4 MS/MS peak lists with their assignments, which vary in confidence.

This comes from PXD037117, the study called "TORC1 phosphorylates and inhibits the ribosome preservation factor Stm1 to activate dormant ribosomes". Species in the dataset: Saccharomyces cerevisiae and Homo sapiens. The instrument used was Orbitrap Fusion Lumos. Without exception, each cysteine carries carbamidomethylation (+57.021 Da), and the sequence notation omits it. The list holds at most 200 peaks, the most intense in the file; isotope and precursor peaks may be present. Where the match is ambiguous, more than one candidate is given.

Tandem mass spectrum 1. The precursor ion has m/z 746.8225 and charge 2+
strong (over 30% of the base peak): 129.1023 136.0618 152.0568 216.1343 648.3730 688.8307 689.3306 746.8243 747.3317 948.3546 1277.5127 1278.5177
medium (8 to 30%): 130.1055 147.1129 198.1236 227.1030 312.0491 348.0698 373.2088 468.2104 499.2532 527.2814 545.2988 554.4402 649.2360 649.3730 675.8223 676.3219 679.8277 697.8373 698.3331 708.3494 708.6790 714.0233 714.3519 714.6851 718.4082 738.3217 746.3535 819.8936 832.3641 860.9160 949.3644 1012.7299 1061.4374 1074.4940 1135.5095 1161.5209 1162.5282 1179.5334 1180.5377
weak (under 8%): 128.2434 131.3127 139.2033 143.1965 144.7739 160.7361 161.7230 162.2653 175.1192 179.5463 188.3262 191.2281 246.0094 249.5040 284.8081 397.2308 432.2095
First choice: SKSEIFCTS(ph)PEK [likely]; alternatively SKSEIFCT(ph)SPEK [unlikely]
Fragment annotation (first sequence): y_1 147.1129, y_3 373.2088, y_7 948.3546, y_8 1061.4374, y_10 1277.5127, b_2 216.1343, b_4 432.2095, b_5 545.2988, y_1-H2O 129.1023, y_10-H3PO4 1179.5334, b_2-H2O 198.1236, b_5-H2O 527.2814, prec-H3PO4++ 697.8373, prec++ 746.8243, y_1-H2O 13C 130.1055, prec-H3PO4++ 13C 698.3331, prec++ 13C 747.3317, y_7 13C 949.3644, y_10-H3PO4 13C 1180.5377, y_10 13C 1278.5177

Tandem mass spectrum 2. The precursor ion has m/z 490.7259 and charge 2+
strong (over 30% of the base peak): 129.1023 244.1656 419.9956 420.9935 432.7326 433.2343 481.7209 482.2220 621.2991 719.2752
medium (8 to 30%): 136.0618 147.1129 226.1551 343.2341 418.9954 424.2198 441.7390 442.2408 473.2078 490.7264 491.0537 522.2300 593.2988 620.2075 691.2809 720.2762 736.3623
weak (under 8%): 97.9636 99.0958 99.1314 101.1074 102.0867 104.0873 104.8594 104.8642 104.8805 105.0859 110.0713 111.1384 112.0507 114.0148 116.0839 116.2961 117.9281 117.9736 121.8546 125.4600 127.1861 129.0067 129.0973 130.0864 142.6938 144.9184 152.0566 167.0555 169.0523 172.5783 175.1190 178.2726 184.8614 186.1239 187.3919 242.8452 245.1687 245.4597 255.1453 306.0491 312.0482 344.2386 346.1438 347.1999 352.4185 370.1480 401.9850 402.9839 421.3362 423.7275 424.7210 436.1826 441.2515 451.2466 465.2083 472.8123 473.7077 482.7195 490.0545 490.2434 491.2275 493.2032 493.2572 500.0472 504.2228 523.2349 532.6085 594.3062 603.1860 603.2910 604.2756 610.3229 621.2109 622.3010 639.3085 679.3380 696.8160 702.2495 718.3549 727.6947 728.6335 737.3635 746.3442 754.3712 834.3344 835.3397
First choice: no confident match

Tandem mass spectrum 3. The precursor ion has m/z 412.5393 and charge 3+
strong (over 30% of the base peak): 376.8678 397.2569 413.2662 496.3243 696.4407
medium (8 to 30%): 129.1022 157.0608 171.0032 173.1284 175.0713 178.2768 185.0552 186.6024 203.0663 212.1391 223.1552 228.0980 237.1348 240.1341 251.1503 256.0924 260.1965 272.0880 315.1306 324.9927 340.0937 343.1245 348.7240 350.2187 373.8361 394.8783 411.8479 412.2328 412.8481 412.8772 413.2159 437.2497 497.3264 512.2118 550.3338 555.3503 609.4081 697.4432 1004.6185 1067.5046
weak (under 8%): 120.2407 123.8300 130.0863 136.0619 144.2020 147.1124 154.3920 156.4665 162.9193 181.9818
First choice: SDS(ph)AVSIVHLK [likely]; alternatively S(ph)DSAVSIVHLK [unlikely]
Fragment annotation (first sequence): y_1 147.1124, y_2 260.1965, y_3 397.2569, y_4 496.3243, y_5 609.4081, y_6 696.4407, y_6++ 348.7240, b_2 203.0663, y_1-H2O 129.1022, y_1-NH3 130.0863, b_2-H2O 185.0552, b_3-H3PO4 272.0880, b_4-H3PO4 343.1245, a_2 175.0713, internal HL-CO 223.1552, internal VH 237.1348, internal HL 251.1503, internal IVH 350.2187, internal SIVH 437.2497, y_4 13C 497.3264, y_6 13C 697.4432

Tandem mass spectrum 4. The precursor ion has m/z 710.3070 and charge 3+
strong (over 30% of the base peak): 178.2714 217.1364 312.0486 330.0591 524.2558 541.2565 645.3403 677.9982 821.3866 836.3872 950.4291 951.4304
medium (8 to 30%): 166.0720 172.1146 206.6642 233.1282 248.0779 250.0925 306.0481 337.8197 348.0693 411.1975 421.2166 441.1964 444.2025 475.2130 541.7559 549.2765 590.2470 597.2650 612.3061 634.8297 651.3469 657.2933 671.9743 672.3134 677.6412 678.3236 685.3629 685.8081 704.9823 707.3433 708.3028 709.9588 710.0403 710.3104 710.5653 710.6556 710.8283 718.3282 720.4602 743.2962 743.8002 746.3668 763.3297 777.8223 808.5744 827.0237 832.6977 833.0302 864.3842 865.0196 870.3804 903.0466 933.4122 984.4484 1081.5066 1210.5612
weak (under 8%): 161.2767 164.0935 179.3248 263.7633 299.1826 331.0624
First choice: RTYQTGENPYLS(ph)DPHDR [confident]
Fragment annotation: y_4 524.2558, y_9++ 590.2470, b_3 421.2166, b_4 549.2765, b_6 707.3433, b_7 836.3872, b_8 950.4291, y_6-H3PO4 708.3028, y_7-H3PO4 821.3866, y_7-H3PO4++ 411.1975, y_8-H3PO4 984.4484, y_9-H3PO4 1081.5066, y_9-H3PO4++ 541.2565, b_8-NH3 933.4122, b_10-NH3++ 597.2650, prec-H3PO4+++ 677.6412, prec+++ 710.3104, y_9-H3PO4++ 13C 541.7559, prec+++ 13C 710.6556, b_8 13C 951.4304